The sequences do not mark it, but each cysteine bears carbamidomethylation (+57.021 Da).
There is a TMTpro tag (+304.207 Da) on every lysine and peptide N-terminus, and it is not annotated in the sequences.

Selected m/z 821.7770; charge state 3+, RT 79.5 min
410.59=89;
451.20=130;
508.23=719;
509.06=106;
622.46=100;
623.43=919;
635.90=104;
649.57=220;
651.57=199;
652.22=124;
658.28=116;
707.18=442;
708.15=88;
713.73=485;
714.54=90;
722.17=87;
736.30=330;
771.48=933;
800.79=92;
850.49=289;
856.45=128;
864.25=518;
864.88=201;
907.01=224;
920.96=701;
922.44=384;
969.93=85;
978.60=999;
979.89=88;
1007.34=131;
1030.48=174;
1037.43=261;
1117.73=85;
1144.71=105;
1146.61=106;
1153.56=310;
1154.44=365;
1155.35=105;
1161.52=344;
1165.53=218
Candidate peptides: {"SVSELPIMHQDWLN[+0.9840]GK": 0.99}
Modifications: deamidation on N14 | Formula: C98[13C]14H177N23[15N]4O32S | Explained intensity: 64% | Cleavages seen: 12 of 15 | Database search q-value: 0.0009
Fragment annotation:
410.59=89 = b5++;
451.20=130 = y1;
508.23=719 = y2;
509.06=106 = y2 isotope;
622.46=100 = unassigned;
623.43=919 = unassigned;
635.90=104 = unassigned;
649.57=220 = unassigned;
651.57=199 = unassigned;
652.22=124 = unassigned;
658.28=116 = y14+++;
707.18=442 = b4;
708.15=88 = b4 isotope;
713.73=485 = b10++;
714.54=90 = unassigned;
722.17=87 = unassigned;
736.30=330 = y4;
771.48=933 = b11++;
800.79=92 = unassigned;
850.49=289 = unassigned;
856.45=128 = unassigned;
864.25=518 = b12++;
864.88=201 = unassigned;
907.01=224 = unassigned;
920.96=701 = b13++;
922.44=384 = y5;
969.93=85 = unassigned;
978.60=999 = b14++;
979.89=88 = unassigned;
1007.34=131 = b15++;
1030.48=174 = b7;
1037.43=261 = y6;
1117.73=85 = unassigned;
1144.71=105 = unassigned;
1146.61=106 = unassigned;
1153.56=310 = unassigned;
1154.44=365 = unassigned;
1155.35=105 = unassigned;
1161.52=344 = b8;
1165.53=218 = y7

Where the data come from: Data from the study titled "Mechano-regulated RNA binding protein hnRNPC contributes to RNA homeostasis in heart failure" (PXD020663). Sample source (organism): Homo sapiens. Digested with trypsin. Acquisition: CID on Orbitrap Fusion Lumos. Fragment masses are of low resolution, good to about 0.5 m/z.